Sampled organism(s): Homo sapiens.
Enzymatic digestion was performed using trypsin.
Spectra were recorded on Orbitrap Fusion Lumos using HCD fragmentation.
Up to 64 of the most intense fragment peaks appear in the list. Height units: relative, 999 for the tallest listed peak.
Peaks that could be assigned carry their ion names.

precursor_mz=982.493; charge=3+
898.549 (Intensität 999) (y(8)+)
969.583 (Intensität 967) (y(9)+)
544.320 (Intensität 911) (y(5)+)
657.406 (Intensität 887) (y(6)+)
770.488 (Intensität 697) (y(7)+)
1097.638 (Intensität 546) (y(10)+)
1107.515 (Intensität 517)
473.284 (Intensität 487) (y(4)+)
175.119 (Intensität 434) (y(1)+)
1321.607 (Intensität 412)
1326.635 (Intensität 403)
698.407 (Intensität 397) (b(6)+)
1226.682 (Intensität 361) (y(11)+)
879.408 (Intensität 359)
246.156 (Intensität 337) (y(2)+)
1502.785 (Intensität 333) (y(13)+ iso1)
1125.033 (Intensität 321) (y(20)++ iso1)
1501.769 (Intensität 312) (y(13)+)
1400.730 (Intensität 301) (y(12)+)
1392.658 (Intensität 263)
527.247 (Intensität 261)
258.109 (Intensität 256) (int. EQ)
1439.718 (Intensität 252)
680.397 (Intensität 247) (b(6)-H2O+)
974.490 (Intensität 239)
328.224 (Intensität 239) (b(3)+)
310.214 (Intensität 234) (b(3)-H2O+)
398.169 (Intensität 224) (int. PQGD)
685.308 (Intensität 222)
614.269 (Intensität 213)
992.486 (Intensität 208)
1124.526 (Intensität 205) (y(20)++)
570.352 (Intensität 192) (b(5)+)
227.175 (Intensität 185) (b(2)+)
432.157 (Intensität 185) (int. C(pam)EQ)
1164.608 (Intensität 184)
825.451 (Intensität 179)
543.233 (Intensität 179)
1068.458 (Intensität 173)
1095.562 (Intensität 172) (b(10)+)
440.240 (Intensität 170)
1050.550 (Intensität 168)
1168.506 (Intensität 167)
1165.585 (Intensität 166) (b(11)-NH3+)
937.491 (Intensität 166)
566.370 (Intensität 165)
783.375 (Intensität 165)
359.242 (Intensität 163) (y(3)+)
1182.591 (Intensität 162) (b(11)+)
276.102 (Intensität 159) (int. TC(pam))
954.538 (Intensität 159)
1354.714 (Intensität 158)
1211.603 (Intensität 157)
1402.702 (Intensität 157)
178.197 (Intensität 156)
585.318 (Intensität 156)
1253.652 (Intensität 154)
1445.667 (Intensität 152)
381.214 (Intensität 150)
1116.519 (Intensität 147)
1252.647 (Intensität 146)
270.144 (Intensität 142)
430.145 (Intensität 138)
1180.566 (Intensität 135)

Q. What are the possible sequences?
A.
1. LLTLEQPQGDSMMTC(pam)EQAQLLANLAR: 90%